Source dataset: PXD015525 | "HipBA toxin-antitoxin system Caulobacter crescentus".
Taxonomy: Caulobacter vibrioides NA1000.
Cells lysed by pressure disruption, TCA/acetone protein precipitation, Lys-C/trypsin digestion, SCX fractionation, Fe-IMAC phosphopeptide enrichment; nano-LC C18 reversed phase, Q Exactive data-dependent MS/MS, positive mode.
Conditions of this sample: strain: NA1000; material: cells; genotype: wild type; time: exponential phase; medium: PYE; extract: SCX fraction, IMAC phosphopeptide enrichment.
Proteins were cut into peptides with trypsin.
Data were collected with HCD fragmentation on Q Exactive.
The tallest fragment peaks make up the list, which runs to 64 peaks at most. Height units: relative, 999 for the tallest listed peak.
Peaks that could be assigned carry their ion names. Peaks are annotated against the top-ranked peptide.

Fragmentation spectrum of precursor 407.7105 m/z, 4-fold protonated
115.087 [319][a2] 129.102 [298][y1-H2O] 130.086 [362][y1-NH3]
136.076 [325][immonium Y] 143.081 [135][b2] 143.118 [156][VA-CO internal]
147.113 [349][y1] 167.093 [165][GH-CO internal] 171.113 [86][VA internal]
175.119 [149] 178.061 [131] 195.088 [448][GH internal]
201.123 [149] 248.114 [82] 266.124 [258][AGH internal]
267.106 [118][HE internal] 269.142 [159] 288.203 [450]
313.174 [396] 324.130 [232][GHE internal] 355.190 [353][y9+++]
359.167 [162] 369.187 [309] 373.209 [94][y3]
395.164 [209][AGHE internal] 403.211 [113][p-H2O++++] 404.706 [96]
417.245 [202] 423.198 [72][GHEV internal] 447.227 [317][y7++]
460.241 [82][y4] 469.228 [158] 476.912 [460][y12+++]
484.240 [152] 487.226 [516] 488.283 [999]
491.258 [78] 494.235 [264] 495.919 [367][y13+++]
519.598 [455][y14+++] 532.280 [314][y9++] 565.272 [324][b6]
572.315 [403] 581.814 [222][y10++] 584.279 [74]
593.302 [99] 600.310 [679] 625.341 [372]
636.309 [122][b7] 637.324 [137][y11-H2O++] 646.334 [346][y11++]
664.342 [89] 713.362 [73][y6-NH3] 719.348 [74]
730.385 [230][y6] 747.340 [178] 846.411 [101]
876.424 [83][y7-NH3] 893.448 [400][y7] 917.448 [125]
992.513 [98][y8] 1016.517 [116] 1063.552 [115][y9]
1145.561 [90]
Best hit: AAGHEVAVYNRSPEK (prob. 0.99)
Chemical formula: C70H110N22O23; Monoisotopic mass: 1626.8114 Da; Mass error: +0.9 ppm; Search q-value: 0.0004; Protein: 3-hydroxyisobutyrate dehydrogenase (CCNA_01645, A0A0H3C9X7); Location: 21-35; Protein's organism: Caulobacter vibrioides; Residues the ladder does not order: N10-R11, P13-E14